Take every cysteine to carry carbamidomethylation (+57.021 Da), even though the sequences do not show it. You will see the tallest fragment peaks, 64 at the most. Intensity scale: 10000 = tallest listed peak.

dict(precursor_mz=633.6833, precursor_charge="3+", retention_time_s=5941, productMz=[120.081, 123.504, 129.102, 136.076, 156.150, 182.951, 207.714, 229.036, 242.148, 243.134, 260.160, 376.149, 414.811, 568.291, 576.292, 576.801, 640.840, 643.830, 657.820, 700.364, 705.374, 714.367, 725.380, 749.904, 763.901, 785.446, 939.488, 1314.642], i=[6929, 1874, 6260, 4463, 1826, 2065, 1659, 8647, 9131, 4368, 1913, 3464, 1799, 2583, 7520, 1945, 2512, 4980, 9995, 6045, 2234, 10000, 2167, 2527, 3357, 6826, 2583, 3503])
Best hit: KTTRFASFPDYLVIQI
Confidence in the match: strong, 90%
Mods: none
Molecular formula: C90H139N21O24
Calculated monoisotopic mass: 1898.0302 Da
Precursor mass error: -1.1 ppm
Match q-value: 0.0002
From protein: Ubiquitin carboxyl-terminal hydrolase 5 (USP5, P45974)
Organism: Homo sapiens
Assigned peaks:
- immonium F, 120.08
- immonium Y, 136.08
- y2-H2O, 242.15
- y2-NH3, 243.13
- y2, 260.16
- internal PDY, 376.15
- b10++, 576.29
- b11++, 657.82
- b12++, 714.37
- b13++, 763.90
- b8, 939.49
- b11, 1314.64

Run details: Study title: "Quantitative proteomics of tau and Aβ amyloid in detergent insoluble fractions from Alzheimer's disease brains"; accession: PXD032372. Source species: Homo sapiens. Conditions of this sample: material: frontal cortex; clinical group: Alzheimer's disease. The proteins underwent Lys-N digestion. MS2 spectra: HCD, acquired on Orbitrap Eclipse.